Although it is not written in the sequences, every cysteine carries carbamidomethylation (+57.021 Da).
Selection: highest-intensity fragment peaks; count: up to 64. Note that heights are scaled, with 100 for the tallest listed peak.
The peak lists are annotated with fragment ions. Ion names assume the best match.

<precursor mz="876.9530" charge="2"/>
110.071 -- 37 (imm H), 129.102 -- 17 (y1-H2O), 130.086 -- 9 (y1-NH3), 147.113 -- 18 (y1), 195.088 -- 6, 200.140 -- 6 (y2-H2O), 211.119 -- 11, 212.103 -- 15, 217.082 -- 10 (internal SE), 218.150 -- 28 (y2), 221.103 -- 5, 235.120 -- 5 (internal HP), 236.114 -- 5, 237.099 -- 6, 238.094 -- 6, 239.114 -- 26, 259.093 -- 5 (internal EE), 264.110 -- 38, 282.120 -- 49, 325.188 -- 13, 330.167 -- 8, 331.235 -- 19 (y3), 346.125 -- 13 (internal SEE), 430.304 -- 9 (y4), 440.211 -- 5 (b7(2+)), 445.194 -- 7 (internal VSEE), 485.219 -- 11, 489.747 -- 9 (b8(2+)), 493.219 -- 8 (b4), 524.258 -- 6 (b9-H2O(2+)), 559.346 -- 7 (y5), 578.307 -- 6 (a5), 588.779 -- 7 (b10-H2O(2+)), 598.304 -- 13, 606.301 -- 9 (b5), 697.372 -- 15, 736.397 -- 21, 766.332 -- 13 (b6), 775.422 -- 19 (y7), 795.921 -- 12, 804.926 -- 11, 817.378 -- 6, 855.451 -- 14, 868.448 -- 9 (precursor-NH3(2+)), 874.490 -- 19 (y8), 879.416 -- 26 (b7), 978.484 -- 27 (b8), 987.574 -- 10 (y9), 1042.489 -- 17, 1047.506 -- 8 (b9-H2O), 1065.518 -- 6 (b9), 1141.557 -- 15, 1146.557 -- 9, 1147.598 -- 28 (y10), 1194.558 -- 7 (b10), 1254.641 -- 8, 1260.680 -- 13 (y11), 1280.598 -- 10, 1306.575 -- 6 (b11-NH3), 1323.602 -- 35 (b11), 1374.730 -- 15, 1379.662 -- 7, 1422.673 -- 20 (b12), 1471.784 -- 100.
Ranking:
#1 [+42.0106]-THPN[+0.9840]ICIVSEEVLAK (confidence 90%)
Molecular formula: C76H125N19O26S; Mass error: +8.6 ppm; Backbone bonds with an ion: 11 of 14; Observed mass: 1751.891 Da

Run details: Biological source: Borreliella burgdorferi. Recorded for this sample: run type: fraction series; strain: B31-5A4; extract: total proteome, high pH reversed-phase fractionation; fraction: fraction 1.